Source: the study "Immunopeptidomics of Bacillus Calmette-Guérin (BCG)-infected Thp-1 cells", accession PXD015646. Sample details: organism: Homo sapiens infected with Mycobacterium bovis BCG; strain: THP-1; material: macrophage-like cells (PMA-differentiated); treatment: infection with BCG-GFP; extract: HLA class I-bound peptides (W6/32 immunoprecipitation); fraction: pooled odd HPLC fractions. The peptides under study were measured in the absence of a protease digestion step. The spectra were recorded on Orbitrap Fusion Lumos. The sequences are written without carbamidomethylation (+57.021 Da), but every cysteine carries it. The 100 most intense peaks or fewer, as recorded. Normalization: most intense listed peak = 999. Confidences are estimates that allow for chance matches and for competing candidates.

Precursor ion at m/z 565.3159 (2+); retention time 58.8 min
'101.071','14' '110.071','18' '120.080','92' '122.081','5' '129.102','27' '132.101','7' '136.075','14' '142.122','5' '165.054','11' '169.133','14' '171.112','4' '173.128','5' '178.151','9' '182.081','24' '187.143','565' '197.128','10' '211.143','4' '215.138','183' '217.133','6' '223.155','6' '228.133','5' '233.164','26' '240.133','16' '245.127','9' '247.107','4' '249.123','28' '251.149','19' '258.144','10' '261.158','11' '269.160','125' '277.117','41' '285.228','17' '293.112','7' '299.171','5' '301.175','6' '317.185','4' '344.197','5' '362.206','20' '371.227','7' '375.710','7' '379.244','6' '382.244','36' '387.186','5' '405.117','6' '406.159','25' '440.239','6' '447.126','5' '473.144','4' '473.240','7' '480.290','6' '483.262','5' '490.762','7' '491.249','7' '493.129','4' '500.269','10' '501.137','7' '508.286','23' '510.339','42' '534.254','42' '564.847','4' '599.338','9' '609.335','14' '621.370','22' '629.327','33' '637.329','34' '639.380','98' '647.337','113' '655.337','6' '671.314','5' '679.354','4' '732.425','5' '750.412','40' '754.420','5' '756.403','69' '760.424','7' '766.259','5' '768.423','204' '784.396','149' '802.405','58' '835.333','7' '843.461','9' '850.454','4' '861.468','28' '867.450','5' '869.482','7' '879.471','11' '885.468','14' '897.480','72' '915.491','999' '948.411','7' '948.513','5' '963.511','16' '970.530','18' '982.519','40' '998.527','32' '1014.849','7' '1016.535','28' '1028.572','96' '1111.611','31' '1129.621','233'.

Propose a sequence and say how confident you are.
TLFEEKIHL
Estimated confidence: 99%

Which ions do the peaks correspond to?
* 110.071 = imm. H
* 120.080 = imm. F
* 132.101 = y_1+
* 187.143 = a_2+
* 197.128 = b_2-H2O+
* 215.138 = b_2+
* 233.164 = int LF-CO
* 240.133 = int EK-H2O
* 249.123 = int FE-CO
* 251.149 = y_2-H2O+
* 258.144 = int EK
* 261.158 = int LF
* 269.160 = y_2+
* 277.117 = int FE
* 344.197 = b_3-H2O+
* 362.206 = b_3+
* 371.227 = int EKI
* 375.710 = y_6-H2O++
* 379.244 = int KIH
* 382.244 = y_3+
* 387.186 = int EEK
* 406.159 = int FEE
* 473.240 = b_4-H2O+
* 490.762 = b_8-H2O++
* 491.249 = b_4+
* 500.269 = int EEKI
* 508.286 = int EKIH
* 510.339 = y_4+
* 534.254 = int FEEK
* 621.370 = y_5-H2O+
* 639.380 = y_5+
* 750.412 = y_6-H2O+
* 768.423 = y_6+
* 843.461 = b_7-H2O+
* 861.468 = b_7+
* 897.480 = y_7-H2O+
* 915.491 = y_7+
* 970.530 = a_8+
* 998.527 = b_8+
* 1028.572 = y_8+
* 1129.621 = prec+

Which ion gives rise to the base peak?
The ion y_7+ accounts for m/z 915.491: the last 7 residues (FEEKIHL), charge 1+.

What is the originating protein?
Glutamate--cysteine ligase catalytic subunit (GCLC, P48506, Homo sapiens), residues 381 to 389.

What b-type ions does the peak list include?
b2, b3, b4, b7 and b8.